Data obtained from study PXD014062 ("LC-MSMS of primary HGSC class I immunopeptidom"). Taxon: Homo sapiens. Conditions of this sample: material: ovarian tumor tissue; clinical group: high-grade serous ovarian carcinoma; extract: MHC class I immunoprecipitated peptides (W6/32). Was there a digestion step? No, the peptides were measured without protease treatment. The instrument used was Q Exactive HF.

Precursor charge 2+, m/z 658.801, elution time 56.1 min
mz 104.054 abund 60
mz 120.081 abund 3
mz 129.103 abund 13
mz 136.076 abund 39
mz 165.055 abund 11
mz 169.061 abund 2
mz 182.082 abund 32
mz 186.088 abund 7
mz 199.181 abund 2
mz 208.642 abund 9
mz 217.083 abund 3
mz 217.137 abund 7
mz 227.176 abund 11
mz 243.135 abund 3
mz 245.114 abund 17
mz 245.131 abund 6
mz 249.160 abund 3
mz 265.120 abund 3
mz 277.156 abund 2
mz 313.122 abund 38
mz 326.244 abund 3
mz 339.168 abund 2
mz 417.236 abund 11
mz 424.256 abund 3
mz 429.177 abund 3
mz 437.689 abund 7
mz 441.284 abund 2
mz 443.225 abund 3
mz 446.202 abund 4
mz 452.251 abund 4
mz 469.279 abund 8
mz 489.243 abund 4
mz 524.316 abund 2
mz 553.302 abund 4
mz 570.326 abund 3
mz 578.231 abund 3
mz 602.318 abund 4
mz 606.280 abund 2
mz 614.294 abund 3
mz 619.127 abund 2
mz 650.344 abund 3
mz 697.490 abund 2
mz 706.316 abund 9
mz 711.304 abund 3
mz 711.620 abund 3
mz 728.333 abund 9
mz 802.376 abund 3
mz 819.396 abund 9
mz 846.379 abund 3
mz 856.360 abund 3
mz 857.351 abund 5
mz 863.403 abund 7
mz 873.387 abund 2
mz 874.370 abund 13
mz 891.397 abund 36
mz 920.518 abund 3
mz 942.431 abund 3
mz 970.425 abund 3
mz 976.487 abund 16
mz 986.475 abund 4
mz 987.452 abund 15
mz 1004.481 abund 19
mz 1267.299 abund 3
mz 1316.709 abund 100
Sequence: GQKENGNYIMY (confidence 0.99)
Calculated monoisotopic mass: 1315.5867 Da | Explained intensity: 55% | Cleavages seen: 7 of 10 | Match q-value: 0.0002 | Protein: Disintegrin and metalloproteinase domain-containing protein 10 (ADAM10, O14672) | Organism: Homo sapiens | Precursor neutral mass: 1315.587 Da
Peak assignments:
mz 104.054 abund 60 Imm-M
mz 120.081 abund 3 unknown
mz 129.103 abund 13 unknown
mz 136.076 abund 39 Imm-Y
mz 165.055 abund 11 unknown
mz 169.061 abund 2 b2-NH3
mz 182.082 abund 32 y1
mz 186.088 abund 7 b2
mz 199.181 abund 2 unknown
mz 208.642 abund 9 unknown
mz 217.083 abund 3 unknown
mz 217.137 abund 7 internal IM-CO
mz 227.176 abund 11 unknown
mz 243.135 abund 3 unknown
mz 245.114 abund 17 unknown
mz 245.131 abund 6 internal IM
mz 249.160 abund 3 internal YI-CO
mz 265.120 abund 3 unknown
mz 277.156 abund 2 internal YI
mz 313.122 abund 38 y2
mz 326.244 abund 3 unknown
mz 339.168 abund 2 unknown
mz 417.236 abund 11 unknown
mz 424.256 abund 3 unknown
mz 429.177 abund 3 unknown
mz 437.689 abund 7 b8-NH3++
mz 441.284 abund 2 unknown
mz 443.225 abund 3 b4
mz 446.202 abund 4 b8++
mz 452.251 abund 4 unknown
mz 469.279 abund 8 unknown
mz 489.243 abund 4 unknown
mz 524.316 abund 2 unknown
mz 553.302 abund 4 unknown
mz 570.326 abund 3 unknown
mz 578.231 abund 3 unknown
mz 602.318 abund 4 unknown
mz 606.280 abund 2 unknown
mz 614.294 abund 3 b6
mz 619.127 abund 2 unknown
mz 650.344 abund 3 unknown
mz 697.490 abund 2 unknown
mz 706.316 abund 9 unknown
mz 711.304 abund 3 b7-NH3
mz 711.620 abund 3 unknown
mz 728.333 abund 9 b7
mz 802.376 abund 3 unknown
mz 819.396 abund 9 unknown
mz 846.379 abund 3 unknown
mz 856.360 abund 3 unknown
mz 857.351 abund 5 y7-NH3
mz 863.403 abund 7 a8
mz 873.387 abund 2 b8-H2O
mz 874.370 abund 13 y7
mz 891.397 abund 36 b8
mz 920.518 abund 3 unknown
mz 942.431 abund 3 unknown
mz 970.425 abund 3 unknown
mz 976.487 abund 16 a9
mz 986.475 abund 4 b9-H2O
mz 987.452 abund 15 b9-NH3
mz 1004.481 abund 19 b9
mz 1267.299 abund 3 unknown
mz 1316.709 abund 100 unknown